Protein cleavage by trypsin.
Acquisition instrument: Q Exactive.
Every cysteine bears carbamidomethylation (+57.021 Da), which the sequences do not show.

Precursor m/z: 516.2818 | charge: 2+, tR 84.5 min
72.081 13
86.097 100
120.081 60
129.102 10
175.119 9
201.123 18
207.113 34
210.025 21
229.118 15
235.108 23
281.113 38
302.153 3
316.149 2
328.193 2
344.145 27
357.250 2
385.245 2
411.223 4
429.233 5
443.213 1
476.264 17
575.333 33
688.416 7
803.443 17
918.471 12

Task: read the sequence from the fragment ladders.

The uncharged mass of the precursor at m/z 516.2818 (2+) is 1030.549 Da.

y series | from C-terminus | start H2O + H+ (19.018):
y1 175.119: +156.101 = R
y 476.264: +301.145 = an unread stretch
y 575.333: +99.069 = V
y 688.416: +113.083 = L/I
y 803.443: +115.027 = D
y 918.471: +115.028 = D
Subtracting the last y ion from MH+: 113.09 = L/I

b series, read from the N-terminus, beginning at a proton (1.007):
b2 229.118: +228.111 = a gap that may be D + L/I, or E + V, or M + P (this step gives no order)
b3 344.145: +115.027 = D

From these steps alone: LDDLV<gap 301.145>R. Mass does not tell L from I, so L stands for either.

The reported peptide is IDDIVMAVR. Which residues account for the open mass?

MAV weighs 301.146, for the gap of 301.145.
Peptide mass: 1030.548 Da (calculated).

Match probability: 99%
Labelled peaks:
immonium L/I: 86.10
y5+: 575.33
b3+: 344.15
a2+: 201.12
y4+: 476.26
y7+: 803.44
b2+: 229.12
immonium V: 72.08
y8+: 918.47
y1+: 175.12
y6+: 688.42
internal VMA: 302.15
a3+: 316.15
internal DDIV: 443.21